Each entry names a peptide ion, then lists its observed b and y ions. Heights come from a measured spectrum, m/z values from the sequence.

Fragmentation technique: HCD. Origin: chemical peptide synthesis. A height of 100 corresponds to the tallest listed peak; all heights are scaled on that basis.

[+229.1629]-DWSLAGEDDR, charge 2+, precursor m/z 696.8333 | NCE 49
175.119 100 y1
290.146 66 y2
345.197 83 b1
405.173 4 y3
531.276 16 b2
591.237 2 y5
618.308 24 b3
662.274 2 y6
731.393 5 b4
802.430 2 b5
862.390 1 y8
1048.469 1 y9

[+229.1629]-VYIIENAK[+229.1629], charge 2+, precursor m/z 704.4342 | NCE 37
329.239 100 b1
376.276 42 y1
447.313 28 y2
492.302 94 b2
561.356 44 y3
605.386 71 b3
690.398 47 y4
718.470 33 b4
803.482 47 y5
847.513 26 b5
916.567 22 y6
961.556 13 b6
1032.593 9 b7
1079.630 39 y7

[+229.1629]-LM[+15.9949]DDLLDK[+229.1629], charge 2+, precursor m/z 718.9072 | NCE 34
343.254 31 b1
376.276 100 y1
490.290 5 b2
491.303 17 y2
604.387 12 y3
605.317 15 b3
717.471 37 y4
720.344 18 b4
832.498 25 y5
946.512 4 b6
947.525 8 y6
1061.539 18 b7
1094.560 4 y7

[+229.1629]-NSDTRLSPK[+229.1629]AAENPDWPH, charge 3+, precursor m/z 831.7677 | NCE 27
156.077 44 y1
253.130 100 y2
439.209 19 y3
546.272 38 b3
864.986 12 b12^2
922.007 19 b13^2
974.516 19 y15^2
1028.047 81 b15^2
1121.087 25 b16^2
1169.613 6 b17^2

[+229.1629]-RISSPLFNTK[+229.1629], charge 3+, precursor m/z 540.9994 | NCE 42
193.639 24 b1^2
239.165 2 y2^2
250.181 4 b2^2
293.697 15 b3^2
337.213 32 b4^2
376.276 89 y1
385.740 66 b5^2
386.271 11 b1
442.282 65 b6^2
477.323 86 y2
499.355 3 b2
515.816 17 b7^2
572.837 14 b8^2
586.387 7 b3
591.366 100 y3
623.361 1 b9^2
673.419 18 b4
738.435 56 y4
770.472 8 b5
851.519 9 y5
883.556 24 b6
948.572 4 y6
1030.625 5 b7
1144.668 3 b8

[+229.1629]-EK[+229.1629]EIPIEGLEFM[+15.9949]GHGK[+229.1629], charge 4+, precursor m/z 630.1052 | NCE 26
285.682 27 y3^2
314.192 17 y4^2
358.739 3 b2^2
359.213 2 b1
376.276 8 y1
387.710 13 y5^2
423.260 28 b3^2
433.297 42 y2
461.244 32 y6^2
479.802 100 b4^2
520.608 10 y12^3
525.766 5 y7^2
528.329 3 b5^2
570.356 9 y3
584.871 14 b6^2
610.818 12 y9^2
627.378 18 y4
649.392 16 b7^2
675.340 8 y10^2
677.903 18 b8^2
695.708 19 b14^3
714.715 5 b15^3
731.882 2 y11^2
734.445 14 b9^2
774.413 4 y5
780.408 42 y12^2
798.966 42 b10^2
836.950 4 y13^2
872.500 10 b11^2
921.481 2 y6
946.018 5 b12^2
958.597 4 b4
974.529 6 b13^2

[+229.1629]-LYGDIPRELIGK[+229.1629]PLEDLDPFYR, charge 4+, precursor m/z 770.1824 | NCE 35
175.119 10 y1
343.254 9 b1
506.318 1 b2
522.806 1 b7^2
582.303 100 y4
605.370 6 b12^3
643.869 1 b9^2
675.415 3 b14^3
678.366 43 b4
718.429 4 b15^3
756.772 14 b16^3
791.450 6 b5
794.466 3 b17^3
800.788 16 y18^3
810.414 6 y6
832.809 53 b18^3
839.954 3 y12^2
896.496 1 y13^2
925.441 3 y7
968.537 4 b21^3
1017.559 3 y15^2
1054.484 1 y8
1134.654 4 b16^2
1264.621 4 y10

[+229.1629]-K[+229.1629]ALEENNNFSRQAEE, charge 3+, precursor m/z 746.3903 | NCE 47
148.060 37 y1
294.218 87 b1^2
329.736 100 b2^2
386.278 67 b3^2
450.800 96 b4^2
515.321 66 b5^2
572.342 62 b6^2
587.428 66 b1
629.364 49 b7^2
632.300 12 y5
658.465 23 b2
686.385 21 b8^2
719.332 27 y6
771.549 14 b3
866.400 14 y7
900.592 12 b4
980.443 10 y8
1094.486 6 y9
1208.529 8 y10
1337.572 5 y11

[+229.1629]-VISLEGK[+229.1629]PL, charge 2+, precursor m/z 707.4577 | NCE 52
229.155 11 y2
329.239 100 b1
442.323 32 b2
529.355 33 b3
586.413 1 y3
642.439 6 b4
643.434 3 y4
771.481 5 b5
772.477 3 y5
828.503 2 b6